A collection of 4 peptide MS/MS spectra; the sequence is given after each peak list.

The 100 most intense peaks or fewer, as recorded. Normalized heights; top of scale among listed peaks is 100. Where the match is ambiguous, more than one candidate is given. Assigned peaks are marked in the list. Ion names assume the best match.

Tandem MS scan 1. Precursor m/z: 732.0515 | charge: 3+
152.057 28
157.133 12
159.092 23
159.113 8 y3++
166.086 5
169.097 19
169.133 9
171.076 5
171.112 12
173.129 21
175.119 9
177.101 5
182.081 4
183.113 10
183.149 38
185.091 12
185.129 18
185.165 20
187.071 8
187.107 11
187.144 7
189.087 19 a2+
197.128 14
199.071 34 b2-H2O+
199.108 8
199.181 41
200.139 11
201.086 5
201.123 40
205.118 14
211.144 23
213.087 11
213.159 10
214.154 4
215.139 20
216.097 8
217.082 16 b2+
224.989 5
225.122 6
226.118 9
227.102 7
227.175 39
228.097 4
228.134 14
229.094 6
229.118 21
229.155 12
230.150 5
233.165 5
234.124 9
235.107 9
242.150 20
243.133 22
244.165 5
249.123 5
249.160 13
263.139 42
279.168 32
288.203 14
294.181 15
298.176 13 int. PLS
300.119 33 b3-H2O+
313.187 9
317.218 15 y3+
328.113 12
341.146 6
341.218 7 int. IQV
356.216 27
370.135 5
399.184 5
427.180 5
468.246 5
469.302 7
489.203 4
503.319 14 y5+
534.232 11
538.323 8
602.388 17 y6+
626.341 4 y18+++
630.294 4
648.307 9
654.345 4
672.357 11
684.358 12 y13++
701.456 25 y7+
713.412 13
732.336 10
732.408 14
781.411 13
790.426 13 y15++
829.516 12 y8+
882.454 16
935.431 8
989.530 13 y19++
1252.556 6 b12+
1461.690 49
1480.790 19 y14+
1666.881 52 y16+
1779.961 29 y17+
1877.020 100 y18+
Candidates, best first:
#1 DTTPLSVLC[Carbamidomethyl]GADIQVVSVGIK, carrying a sodium ion in place of a proton (+21.982 Da) at an undetermined site	90%
Source protein: Collagen alpha-1(VI) chain (Col6a1, Q04857)

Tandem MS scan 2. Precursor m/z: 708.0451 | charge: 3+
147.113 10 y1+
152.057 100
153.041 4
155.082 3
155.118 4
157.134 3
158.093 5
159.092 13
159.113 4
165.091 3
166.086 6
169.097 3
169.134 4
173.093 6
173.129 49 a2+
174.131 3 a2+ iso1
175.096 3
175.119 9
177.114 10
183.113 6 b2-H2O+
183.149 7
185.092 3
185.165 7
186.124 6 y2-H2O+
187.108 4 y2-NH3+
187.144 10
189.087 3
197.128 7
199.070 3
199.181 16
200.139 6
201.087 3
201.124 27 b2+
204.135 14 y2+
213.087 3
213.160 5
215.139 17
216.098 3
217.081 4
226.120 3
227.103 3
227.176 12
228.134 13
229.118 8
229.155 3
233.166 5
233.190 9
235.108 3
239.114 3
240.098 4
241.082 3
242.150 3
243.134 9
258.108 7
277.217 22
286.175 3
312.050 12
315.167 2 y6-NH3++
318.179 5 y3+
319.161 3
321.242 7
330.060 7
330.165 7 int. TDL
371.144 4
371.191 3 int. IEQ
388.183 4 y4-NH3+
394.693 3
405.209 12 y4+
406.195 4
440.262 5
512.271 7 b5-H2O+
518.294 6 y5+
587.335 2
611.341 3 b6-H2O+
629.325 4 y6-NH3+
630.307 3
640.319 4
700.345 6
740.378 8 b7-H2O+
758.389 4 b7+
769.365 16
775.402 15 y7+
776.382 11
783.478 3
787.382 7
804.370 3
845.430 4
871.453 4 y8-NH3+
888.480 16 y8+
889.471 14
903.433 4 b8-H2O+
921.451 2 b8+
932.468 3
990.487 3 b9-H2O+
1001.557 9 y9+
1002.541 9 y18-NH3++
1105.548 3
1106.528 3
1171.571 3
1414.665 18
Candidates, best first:
#1 TVTDLVEYSIIIEQLSNGK	99%
Precursor mass error: -3.3 ppm | Source protein: Dolichyl-diphosphooligosaccharide--protein glycosyltransferase 48 kDa subunit (Ddost, O54734)

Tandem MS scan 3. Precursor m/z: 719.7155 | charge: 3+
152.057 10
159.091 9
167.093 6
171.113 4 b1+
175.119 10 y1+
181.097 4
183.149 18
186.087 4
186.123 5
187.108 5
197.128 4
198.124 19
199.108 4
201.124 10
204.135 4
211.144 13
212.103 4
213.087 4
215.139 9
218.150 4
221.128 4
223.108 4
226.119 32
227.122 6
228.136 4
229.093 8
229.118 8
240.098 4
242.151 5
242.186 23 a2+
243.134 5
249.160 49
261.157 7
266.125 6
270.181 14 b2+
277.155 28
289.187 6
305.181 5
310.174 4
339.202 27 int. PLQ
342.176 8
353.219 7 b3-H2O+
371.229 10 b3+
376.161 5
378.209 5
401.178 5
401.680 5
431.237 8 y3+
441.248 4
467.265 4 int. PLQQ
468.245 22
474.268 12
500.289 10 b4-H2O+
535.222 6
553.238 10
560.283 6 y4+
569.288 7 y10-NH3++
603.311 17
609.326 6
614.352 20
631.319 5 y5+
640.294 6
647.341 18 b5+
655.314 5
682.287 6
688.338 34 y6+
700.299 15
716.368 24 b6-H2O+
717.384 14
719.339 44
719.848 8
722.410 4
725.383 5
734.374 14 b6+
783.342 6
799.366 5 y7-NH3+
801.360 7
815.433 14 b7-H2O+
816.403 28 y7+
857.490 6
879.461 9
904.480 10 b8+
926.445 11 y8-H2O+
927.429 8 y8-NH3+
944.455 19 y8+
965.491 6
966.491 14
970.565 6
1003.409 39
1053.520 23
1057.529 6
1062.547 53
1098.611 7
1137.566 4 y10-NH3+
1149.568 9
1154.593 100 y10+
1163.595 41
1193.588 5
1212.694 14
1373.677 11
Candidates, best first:
#1 [Carbamidomethyl]-LVTFESVAVPLQQGAEQQR	90%
Precursor mass error: +1.0 ppm | Source protein: Protein transport protein Sec31A (Sec31a, Q3UPL0)

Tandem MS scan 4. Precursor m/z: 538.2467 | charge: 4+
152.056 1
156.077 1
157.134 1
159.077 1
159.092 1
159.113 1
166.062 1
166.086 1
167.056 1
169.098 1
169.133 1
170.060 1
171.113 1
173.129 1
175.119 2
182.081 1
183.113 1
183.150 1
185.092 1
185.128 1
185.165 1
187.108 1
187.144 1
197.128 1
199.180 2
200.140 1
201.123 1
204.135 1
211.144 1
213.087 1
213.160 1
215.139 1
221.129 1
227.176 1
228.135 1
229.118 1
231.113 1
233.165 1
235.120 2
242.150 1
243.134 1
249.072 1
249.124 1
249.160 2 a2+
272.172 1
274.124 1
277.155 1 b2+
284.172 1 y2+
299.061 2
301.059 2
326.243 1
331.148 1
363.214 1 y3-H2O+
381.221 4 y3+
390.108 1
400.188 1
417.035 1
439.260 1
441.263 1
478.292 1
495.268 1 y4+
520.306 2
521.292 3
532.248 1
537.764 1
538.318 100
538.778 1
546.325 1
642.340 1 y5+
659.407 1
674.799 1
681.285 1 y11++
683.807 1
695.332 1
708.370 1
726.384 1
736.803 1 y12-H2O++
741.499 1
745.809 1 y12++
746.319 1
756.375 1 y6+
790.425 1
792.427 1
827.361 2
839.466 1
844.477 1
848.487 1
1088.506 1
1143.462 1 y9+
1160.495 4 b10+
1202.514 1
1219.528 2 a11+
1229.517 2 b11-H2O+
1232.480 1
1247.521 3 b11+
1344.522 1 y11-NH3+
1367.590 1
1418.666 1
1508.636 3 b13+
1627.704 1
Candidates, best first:
#1 YLLNGVEFADSFNFNPHK, carrying a calcium ion in place of two protons (+37.947 Da) at an undetermined site	90%
Source protein: Aromatic-L-amino-acid decarboxylase (Ddc, O88533)

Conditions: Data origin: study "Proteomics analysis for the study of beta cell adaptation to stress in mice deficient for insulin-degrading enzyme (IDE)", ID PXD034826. The sample was prepared from Mus musculus. enzyme=trypsin. What were the spectra measured on? timsTOF. Fragments with a clear isotope pattern were recalculated as singly charged ions.